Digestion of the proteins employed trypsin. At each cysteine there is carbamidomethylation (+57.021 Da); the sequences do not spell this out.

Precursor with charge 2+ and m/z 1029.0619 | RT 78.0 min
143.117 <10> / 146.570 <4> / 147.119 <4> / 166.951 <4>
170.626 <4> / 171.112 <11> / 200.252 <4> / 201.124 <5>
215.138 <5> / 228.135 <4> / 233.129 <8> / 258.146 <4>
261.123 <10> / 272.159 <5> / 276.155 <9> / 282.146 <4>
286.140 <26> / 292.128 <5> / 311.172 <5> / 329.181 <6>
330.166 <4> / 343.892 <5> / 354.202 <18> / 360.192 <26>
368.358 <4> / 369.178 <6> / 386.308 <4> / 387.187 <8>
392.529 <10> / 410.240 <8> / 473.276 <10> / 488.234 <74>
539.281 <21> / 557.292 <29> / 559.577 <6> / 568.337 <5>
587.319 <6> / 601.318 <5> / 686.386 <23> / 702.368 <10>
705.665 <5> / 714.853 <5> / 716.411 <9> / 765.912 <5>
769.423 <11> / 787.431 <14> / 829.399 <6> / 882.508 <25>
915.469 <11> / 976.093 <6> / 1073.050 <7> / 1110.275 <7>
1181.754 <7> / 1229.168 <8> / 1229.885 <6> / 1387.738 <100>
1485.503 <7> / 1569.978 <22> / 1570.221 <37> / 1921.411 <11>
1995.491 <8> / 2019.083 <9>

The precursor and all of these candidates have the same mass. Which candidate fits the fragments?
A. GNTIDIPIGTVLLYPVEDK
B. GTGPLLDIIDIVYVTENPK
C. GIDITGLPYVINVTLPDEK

C
The b and y ion matches total 0 for A, 0 for B and 9 for C.

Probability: 95%
Marked peaks:
ion	m/z
a2	143.117
b2	171.112
int(VT)	201.124
int(IT)	215.138
int(IN)	228.135
int(PY-CO)	233.129
a3	258.146
int(PY)	261.123
int(ITG)	272.159
y2	276.155
b3	286.140
int(DIT)	330.166
int(PYV)	360.192
int(DITG)	387.187
int(LPYV)	473.276
y4	488.234
b6-H2O	539.281
b6	557.292
int(PYVIN)	587.319
y5	601.318
int(PYVINV)	686.386
y6	702.368
y8	915.469
y12	1387.738